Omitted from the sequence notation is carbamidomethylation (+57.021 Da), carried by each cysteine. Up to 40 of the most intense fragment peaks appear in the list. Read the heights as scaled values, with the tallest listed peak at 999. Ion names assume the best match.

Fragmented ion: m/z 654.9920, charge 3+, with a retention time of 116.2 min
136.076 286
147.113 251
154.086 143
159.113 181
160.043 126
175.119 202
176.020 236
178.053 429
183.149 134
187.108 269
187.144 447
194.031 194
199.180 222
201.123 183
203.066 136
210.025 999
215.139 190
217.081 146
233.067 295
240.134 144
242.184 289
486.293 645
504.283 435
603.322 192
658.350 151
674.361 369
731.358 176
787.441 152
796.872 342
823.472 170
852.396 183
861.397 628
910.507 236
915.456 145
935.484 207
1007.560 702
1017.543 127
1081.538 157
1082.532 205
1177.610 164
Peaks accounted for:
147.113	y1
1017.543	y9
731.358	y13^2
796.872	y14^2
861.397	y15^2
242.184	b2
201.123	y2-NH3
852.396	y15-H2O^2
Putative peptide: LKEMEDEAAALREMQAK
P(correct): 90%
PTMs: none
Theoretical neutral mass: 1961.9550 Da
Precursor mass error: -0.4 ppm
Matched intensity: 20%
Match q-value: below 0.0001
Observed mass: 1961.954 Da
Order taken from the database: L1-K2, E5-A8, A9-A16

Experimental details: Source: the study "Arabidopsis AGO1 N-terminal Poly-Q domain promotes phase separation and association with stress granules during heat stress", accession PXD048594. Sample from Arabidopsis thaliana. Sample conditions: material: seedlings, GFP immunoprecipitate. Digested with trypsin. The instrument was Q Exactive Plus.